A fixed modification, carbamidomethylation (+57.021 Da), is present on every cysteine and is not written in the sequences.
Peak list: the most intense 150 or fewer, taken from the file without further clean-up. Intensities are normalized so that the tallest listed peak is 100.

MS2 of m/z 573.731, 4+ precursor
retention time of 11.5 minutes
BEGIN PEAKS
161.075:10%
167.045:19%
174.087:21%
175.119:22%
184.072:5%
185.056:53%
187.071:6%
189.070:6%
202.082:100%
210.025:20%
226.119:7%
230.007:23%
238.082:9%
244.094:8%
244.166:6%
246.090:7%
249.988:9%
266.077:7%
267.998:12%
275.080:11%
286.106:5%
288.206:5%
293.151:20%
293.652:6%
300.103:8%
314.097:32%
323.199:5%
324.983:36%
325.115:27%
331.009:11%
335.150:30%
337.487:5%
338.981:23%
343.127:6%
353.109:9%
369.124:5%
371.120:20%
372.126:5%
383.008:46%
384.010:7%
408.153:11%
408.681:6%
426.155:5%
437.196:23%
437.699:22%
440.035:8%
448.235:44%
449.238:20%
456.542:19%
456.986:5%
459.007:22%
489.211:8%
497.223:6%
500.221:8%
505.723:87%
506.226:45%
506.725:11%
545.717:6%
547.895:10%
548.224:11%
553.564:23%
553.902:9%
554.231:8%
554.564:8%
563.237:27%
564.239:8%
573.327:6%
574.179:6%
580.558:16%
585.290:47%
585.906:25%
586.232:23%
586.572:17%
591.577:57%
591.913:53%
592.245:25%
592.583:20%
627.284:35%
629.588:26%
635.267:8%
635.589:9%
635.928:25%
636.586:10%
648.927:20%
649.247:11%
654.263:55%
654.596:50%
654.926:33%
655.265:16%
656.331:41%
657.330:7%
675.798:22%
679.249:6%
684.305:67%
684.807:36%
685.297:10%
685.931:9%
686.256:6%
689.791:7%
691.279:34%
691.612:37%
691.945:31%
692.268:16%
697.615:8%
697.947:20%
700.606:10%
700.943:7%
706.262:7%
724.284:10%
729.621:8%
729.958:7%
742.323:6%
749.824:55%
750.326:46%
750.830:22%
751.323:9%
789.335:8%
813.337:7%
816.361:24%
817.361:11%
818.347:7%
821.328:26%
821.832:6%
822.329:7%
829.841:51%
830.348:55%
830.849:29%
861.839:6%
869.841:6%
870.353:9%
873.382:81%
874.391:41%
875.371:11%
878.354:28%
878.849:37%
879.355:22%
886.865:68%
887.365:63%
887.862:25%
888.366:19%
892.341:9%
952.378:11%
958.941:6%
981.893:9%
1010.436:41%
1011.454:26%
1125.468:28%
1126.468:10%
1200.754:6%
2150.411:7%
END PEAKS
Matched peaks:
mz,ion
161.08,GM-CO internal
174.09,a2
175.12,y1
184.07,b2-H2O
185.06,b2-NH3
187.07,EG internal
189.07,GM internal
202.08,b2
244.09,NE internal
246.09,MN internal
275.08,NC internal
293.15,y4++
293.65,y4++ isotope
314.10,b3-NH3
335.15,y2
337.49,y8+++
371.12,b4-NH3
372.13,b4-NH3 isotope
408.68,y6++
426.16,HGCA internal
437.20,y7++
437.70,y7++ isotope
448.24,y3
449.24,y3 isotope
456.54,y11+++
489.21,MNKD internal
500.22,y12+++
505.72,y8++
506.23,y8++ isotope
506.73,y8++ 2nd isotope
553.56,y13+++
553.90,y13+++ isotope
563.24,y9++
585.29,y4
591.58,y14+++
591.91,y14+++ isotope
592.25,y14+++ 2nd isotope
592.58,y14+++ 3rd isotope
627.28,y10++
635.27,y15+++
654.26,y16+++
654.60,y16+++ isotope
654.93,y16+++ 2nd isotope
655.27,y16+++ 3rd isotope
656.33,y5
657.33,y5 isotope
675.80,y11-NH3++
684.31,y11++
684.81,y11++ isotope
706.26,b18+++
749.82,y12++
750.33,y12++ isotope
750.83,y12++ 2nd isotope
816.36,y6
817.36,y6 isotope
821.33,y13-NH3++
821.83,y13-NH3++ isotope
822.33,y13-NH3++ 2nd isotope
829.84,y13++
830.35,y13++ isotope
830.85,y13++ 2nd isotope
873.38,y7
874.39,y7 isotope
878.35,y14-NH3++
878.85,y14-NH3++ isotope
879.36,y14-NH3++ 2nd isotope
886.87,y14++
887.37,y14++ isotope
887.86,y14++ 2nd isotope
888.37,y14++ 3rd isotope
952.38,y15++
1010.44,y8
1125.47,y9
1126.47,y9 isotope
Candidate: SNEGMNCMNKDHGCAHICR with an M+1 precursor (confidence 0.99)
Mods: only the fixed ones | Molecular formula: C86H139N33O31S5 | Calculated mass: 2289.8918 Da | Backbone bonds with an ion: 17 of 18 | Taxon: Homo sapiens | Precursor neutral mass: 2290.895 Da (M+1 peak)

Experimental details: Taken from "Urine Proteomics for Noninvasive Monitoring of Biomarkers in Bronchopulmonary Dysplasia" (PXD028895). Species: Homo sapiens. Conditions of this sample: material: urine; time: within 72 hours of birth; extract: MStern Blotting tryptic digest. Cleavage enzyme: trypsin. Acquired on Q Exactive with HCD.